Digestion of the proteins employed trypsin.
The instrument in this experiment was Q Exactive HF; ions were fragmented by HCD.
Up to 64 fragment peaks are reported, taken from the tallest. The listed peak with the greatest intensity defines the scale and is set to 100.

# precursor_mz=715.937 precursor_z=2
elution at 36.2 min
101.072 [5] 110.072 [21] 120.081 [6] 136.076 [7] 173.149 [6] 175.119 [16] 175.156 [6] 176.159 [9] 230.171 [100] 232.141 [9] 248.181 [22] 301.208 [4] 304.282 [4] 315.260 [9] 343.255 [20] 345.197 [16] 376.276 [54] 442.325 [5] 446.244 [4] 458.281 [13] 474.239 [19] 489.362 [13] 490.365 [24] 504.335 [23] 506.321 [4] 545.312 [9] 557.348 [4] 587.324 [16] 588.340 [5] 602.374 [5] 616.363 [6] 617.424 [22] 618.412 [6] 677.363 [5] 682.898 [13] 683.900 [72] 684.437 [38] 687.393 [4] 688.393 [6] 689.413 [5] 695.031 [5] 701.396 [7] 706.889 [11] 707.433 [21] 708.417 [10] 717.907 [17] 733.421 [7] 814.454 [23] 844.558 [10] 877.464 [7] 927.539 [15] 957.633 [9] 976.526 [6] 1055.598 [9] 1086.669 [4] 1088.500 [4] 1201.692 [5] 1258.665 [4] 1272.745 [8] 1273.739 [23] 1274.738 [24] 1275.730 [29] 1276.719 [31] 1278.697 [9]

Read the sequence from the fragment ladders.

In neutral form, the 2+ precursor at m/z 715.937 has a mass of 1429.859 Da.

The y series goes from the C-terminus, and its starting value is water plus a proton (19.018):
y1 376.276: +357.258 = K(+229.16)
y2 504.335: +128.059 = Q
y3 617.424: +113.089 = L/I
y 957.633: +340.209 = a stretch that the mass alone does not identify
y 1086.669: +129.036 = E
Whole peptide (MH+) minus the last y ion: 344.20 = D with the terminal +229.16

The b-ion series, read from the N-terminus, with a start of 1.007 (one proton):
b1 345.197: +344.190 = D with the terminal +229.16
b2 474.239: +129.042 = E
b3 587.324: +113.085 = L/I
b5 814.454: +227.130 = maybe A + R, or L/I + N, or Q + V; order not shown
b6 927.539: +113.085 = L/I
b7 1055.598: +128.059 = Q
From the last b ion to the whole peptide (MH+, less water): 357.26 = K(+229.16)

Partial sequence: [+229.1629]-DEL[227.130]LQK[+229.1629]. L is written for L/I.

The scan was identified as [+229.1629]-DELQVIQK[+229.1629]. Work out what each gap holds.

Gap 227.130 -> QV (227.127)
Peptide mass: 1429.855 Da (calculated).

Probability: 99%
Fragment annotation: 376.276: y1, 504.335: y2, 617.424: y3, 957.633: y6, 1086.669: y7, 345.197: b1, 474.239: b2, 587.324: b3, 814.454: b5, 927.539: b6, 1055.598: b7, 446.244: a2, 101.072: imm. Q, 230.171: intact tag